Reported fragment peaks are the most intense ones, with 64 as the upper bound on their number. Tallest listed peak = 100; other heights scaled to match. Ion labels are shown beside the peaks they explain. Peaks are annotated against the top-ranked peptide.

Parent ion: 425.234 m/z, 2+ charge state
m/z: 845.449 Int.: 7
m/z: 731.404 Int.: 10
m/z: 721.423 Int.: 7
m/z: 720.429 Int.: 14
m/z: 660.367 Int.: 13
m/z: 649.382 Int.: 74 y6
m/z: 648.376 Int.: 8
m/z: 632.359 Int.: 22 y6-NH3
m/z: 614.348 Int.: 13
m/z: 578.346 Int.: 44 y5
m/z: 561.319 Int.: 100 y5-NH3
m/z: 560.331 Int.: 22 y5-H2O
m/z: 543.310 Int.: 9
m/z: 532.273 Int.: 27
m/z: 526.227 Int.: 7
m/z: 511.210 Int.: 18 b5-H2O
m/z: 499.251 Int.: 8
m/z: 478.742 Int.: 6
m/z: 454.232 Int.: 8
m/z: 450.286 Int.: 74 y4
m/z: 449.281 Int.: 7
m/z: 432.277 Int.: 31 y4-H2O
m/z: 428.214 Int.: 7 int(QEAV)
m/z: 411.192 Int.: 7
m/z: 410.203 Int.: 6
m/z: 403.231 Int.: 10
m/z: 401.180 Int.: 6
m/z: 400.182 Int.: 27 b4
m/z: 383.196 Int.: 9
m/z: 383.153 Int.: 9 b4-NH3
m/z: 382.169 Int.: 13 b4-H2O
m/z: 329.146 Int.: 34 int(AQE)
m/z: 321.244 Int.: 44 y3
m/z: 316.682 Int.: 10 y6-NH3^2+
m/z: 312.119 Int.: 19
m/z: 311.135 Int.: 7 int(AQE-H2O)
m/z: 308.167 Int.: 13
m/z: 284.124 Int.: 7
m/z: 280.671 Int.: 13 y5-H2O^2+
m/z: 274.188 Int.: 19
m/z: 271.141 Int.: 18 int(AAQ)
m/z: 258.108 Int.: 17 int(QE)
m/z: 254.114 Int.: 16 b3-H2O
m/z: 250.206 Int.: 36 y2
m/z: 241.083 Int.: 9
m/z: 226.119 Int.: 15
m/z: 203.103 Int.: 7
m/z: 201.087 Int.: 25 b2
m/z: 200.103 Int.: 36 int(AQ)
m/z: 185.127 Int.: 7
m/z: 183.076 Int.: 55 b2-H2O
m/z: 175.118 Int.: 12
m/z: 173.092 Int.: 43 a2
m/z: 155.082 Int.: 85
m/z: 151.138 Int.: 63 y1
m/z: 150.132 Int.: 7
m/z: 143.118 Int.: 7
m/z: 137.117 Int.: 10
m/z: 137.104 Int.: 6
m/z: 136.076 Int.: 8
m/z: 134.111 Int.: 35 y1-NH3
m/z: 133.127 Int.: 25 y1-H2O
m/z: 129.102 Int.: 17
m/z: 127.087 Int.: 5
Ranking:
- EAAQEAVK(+4.03) (99%)
Intensity explained: 68%
Bonds covered: 6 of 7
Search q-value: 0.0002
Precursor neutral mass: 848.453 Da
Residues whose order the peaks leave open: E1-A2

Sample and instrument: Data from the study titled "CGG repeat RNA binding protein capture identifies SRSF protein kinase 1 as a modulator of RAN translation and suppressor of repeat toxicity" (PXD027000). The sample material stems from Homo sapiens. Experimental condition: strain: HEK293T; material: cells; extract: FLAG pull-down of PP7-tagged RNA. Proteins were digested with trypsin. Spectra from Orbitrap Fusion, fragmentation method HCD.